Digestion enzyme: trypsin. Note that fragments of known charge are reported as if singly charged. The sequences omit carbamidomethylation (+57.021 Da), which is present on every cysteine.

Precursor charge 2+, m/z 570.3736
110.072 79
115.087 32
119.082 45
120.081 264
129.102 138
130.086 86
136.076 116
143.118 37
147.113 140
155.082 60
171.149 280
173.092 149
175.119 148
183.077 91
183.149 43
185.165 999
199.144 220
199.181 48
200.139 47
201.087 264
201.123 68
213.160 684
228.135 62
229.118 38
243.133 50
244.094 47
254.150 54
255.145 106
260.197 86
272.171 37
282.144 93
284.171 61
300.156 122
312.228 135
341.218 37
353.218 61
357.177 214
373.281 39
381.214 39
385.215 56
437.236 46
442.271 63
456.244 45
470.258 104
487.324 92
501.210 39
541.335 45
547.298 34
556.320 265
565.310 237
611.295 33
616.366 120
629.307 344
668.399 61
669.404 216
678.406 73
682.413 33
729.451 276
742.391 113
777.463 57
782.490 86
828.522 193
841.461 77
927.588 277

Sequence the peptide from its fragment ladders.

The 2+ precursor at m/z 570.3736 corresponds to a neutral mass of 1138.733 Da.

We read the y series from the C-terminus, starting from water plus a proton (19.018):
y1 147.113: +128.095 = K
y2 260.197: +113.084 = L/I
y3 373.281: +113.084 = L/I
y4 487.324: +114.043 = N
y5 616.366: +129.042 = E
y6 729.451: +113.085 = L/I
y7 828.522: +99.071 = V
y8 927.588: +99.066 = V
Subtracting the last y ion from MH+: 212.15 = tentatively L/I + V, order unknown

From the N-terminus, the b series, with one proton (1.007) as its origin:
b2 213.160: +212.153 = tentatively L/I + V, order unknown
b3 312.228: +99.068 = V

The steps fix [212.153 Da]VVLENLLK, where a mass stands for residues that they leave open. Mass does not tell L from I, so L stands for either.

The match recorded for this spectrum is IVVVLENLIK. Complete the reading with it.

212.153 Da is IV, whose residues add up to 212.152.
Peptide mass: 1138.733 Da (calculated).

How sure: very strong, 99%
Peaks accounted for: 129.102 is y1-H2O; 130.086 is y1-NH3; 147.113 is y1; 185.165 is a2; 213.160 is b2; 260.197 is y2; 312.228 is b3; 341.218 is NLI internal; 357.177 is LEN internal; 373.281 is y3; 456.244 is VLEN internal; 470.258 is LENL internal; 487.324 is y4; 616.366 is y5; 729.451 is y6; 828.522 is y7; 927.588 is y8